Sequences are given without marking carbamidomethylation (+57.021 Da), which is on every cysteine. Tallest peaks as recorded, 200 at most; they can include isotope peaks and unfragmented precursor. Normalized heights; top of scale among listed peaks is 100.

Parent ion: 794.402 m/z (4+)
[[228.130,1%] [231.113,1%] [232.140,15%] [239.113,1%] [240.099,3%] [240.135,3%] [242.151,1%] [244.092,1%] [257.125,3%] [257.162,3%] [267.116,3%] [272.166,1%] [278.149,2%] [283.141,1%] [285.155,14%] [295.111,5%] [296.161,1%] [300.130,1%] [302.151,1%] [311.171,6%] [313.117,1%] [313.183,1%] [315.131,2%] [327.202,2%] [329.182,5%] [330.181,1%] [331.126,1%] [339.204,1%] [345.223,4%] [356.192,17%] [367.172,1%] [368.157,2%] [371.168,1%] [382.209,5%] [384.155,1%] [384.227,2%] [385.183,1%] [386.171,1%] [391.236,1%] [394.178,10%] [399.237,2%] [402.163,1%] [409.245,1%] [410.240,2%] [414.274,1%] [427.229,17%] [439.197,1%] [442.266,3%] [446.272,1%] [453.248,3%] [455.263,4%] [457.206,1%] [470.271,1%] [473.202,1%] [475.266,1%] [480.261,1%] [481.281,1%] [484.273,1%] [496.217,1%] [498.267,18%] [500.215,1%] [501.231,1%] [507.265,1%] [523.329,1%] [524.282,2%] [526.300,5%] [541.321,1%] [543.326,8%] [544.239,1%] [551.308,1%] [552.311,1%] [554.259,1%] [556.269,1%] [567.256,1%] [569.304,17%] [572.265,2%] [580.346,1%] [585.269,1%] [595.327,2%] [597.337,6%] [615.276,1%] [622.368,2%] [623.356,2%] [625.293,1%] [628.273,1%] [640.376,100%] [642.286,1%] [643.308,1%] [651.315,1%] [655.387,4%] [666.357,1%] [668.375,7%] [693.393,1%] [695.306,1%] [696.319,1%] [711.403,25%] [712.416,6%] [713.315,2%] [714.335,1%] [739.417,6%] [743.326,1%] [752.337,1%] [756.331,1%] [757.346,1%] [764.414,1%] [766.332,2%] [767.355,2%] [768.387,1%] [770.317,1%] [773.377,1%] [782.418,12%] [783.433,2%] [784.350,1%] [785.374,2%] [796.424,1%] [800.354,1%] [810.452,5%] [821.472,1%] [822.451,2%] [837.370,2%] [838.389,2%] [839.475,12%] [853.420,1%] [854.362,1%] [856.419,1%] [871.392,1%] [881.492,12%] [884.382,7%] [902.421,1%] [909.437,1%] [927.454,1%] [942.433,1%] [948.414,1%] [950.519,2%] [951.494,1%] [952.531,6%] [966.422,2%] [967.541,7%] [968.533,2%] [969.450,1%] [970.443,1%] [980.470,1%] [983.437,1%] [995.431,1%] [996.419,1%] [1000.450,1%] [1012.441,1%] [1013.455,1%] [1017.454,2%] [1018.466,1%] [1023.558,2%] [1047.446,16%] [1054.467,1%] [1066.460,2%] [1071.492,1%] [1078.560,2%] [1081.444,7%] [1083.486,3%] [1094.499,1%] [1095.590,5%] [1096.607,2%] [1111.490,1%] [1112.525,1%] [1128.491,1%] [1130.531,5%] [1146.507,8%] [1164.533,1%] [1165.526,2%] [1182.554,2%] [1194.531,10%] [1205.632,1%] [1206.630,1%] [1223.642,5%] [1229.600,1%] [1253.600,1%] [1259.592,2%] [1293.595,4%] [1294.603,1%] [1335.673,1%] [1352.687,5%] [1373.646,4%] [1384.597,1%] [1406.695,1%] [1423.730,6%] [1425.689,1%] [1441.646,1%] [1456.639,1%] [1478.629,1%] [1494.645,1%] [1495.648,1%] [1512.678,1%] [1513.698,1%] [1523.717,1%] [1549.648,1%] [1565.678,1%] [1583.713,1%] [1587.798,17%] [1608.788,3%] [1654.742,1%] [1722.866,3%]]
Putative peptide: AAAAAAAAAAAVAAGDSAVNGQAEQQQQAPPTIGR
Confidence: 99%
Not ruled out: none
PTMs: none | Molecular formula: C131H216N44O48 | Calculated monoisotopic mass: 3173.5814 Da | Intensity explained: 55% | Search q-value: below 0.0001 | Protein: EDC4-like protein pdc1 beta-propeller domain-containing protein (SMACR_04128, A0A8S8ZG54) | Residues: 1117-1151 | Organism: Sordaria macrospora | Order taken from the database: G15-V19, G21-Q22, Q28-A29, G34-R35
Matched peaks: 232.140 -> y2, 242.151 -> int(AAV), 244.092 -> int(AGD), 257.125 -> int(QQ), 257.162 -> a4, 272.166 -> y5++, 278.149 -> int(PPT-H2O), 285.155 -> b4, 296.161 -> int(PPT), 300.130 -> int(NGQ), 315.131 -> int(AAGD), 331.126 -> int(AGDS), 345.223 -> y3, 356.192 -> b5, 371.168 -> int(NGQA), 385.183 -> int(QQQ), 399.237 -> a6, 409.245 -> int(PPTI), 427.229 -> b6, 446.272 -> y4, 457.206 -> int(QAEQ), 470.271 -> a7, 475.266 -> y9-H2O++, 480.261 -> b7-H2O, 484.273 -> y9++, 498.267 -> b7, 526.300 -> y5-NH3, 543.326 -> y5, 569.304 -> b8, 622.368 -> y6-H2O, 623.356 -> y6-NH3, 640.376 -> y6, 764.414 -> b11-H2O, 782.418 -> b11, 821.472 -> y8-H2O, 822.451 -> y8-NH3, 839.475 -> y8, 853.420 -> y16-NH3++, 881.492 -> b12, 952.531 -> b13, 967.541 -> y9, 1023.558 -> b14, 1078.560 -> y10-NH3, 1095.590 -> y10, 1205.632 -> y11-H2O, 1206.630 -> y11-NH3, 1223.642 -> y11, 1335.673 -> b18-H2O, 1352.687 -> y12, 1406.695 -> y13-NH3, 1423.730 -> y13, 1587.798 -> precursor++, 1608.788 -> y15, 1722.866 -> y16
Looks chimeric with: M(ox)FVLDEADEM(ox)LSR (2+, m/z 794.35): 295.111 -> b2, 394.178 -> b3, 507.265 -> b4, 651.315 -> y5, 966.422 -> y8, 1081.444 -> y9, 1194.531 -> y10, 1293.595 -> y11

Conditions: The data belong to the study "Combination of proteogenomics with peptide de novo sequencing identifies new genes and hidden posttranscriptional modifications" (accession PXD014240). Material from Sordaria macrospora was analysed. Sample details: strain: R19027 (wild type); genotype: wild type; genome: PRJNA391581; material: mycelium; time: 7 days; medium: BMM liquid medium; method: trypsin digestion, pH 8. The enzyme used for digestion was trypsin.